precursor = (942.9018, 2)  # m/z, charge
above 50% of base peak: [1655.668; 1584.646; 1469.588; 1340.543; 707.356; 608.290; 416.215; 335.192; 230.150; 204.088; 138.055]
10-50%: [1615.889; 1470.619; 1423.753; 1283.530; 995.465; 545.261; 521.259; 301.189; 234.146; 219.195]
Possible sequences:
* TKADEGGDDSSN[Deamidated]VSADTSK	possible
Neutral mass: 1883.789 Da
Matched peaks: 230.150 -> b2, 234.146 -> y2, 301.189 -> b3, 335.192 -> y3, 416.215 -> b4, 521.259 -> y5, 545.261 -> b5, 608.290 -> y6, 707.356 -> y7, 1283.530 -> y13, 1340.543 -> y14, 1469.588 -> y15, 1655.668 -> y17

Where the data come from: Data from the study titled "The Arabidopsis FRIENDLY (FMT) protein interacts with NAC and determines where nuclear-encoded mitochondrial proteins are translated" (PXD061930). This sample is of Arabidopsis thaliana origin. Sample conditions: material: seedlings; time: 8 days growth, 6 h biotin labelling; medium: liquid medium; extract: streptavidin-purified biotinylated proteins, on-bead trypsin digest. Proteolytic enzyme: trypsin. The instrument was Q Exactive Plus.